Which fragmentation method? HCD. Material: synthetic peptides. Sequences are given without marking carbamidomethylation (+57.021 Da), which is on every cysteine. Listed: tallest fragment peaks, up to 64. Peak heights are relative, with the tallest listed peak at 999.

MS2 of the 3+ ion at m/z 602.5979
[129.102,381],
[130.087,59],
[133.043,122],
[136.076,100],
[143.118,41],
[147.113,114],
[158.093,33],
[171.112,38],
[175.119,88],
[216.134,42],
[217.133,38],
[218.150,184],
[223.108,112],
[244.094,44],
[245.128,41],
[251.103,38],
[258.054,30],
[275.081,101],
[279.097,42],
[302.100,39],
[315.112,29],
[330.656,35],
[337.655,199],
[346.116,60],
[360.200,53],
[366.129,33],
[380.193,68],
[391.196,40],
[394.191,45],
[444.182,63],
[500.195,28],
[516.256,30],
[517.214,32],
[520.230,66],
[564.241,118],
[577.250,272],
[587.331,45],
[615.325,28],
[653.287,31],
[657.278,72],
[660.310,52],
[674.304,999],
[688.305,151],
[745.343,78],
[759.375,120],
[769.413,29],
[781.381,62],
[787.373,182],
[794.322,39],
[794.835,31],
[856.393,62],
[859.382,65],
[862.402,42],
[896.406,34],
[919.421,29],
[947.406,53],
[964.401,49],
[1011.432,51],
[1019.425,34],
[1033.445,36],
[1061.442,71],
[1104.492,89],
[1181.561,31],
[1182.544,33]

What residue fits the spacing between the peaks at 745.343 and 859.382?
Observed difference: 114.039. Matching residue: asparagine (N). Residue mass: 114.043.

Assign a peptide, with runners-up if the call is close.
GDDRPFVCNAPGCGQR, probability 99%

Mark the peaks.
y1	175.12
y3	360.20
y4	520.23
y5	577.25
y6	674.30
y6^2+	337.66
y7	745.34
y8	859.38
b4	444.18
b6	688.31
b7	787.37
b7^2+	394.19
b8	947.41
b9	1061.44
y1-17	158.09
y6-17	657.28
a6	660.31
a7	759.38
a9	1033.45
int(PF-28)	217.13
int(PF)	245.13
int(CN)	275.08
int(PGC)	315.11
int(CNA)	346.12
int(PGCGQ)	500.20
int(DRPF)	516.26
imm. C(cam)	133.04

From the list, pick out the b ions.
b4, b6, b7, b8 and b9.

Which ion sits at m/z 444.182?
m/z 444.182 is labelled b4, which refers to the first 4 residues (GDDR), charge 1+.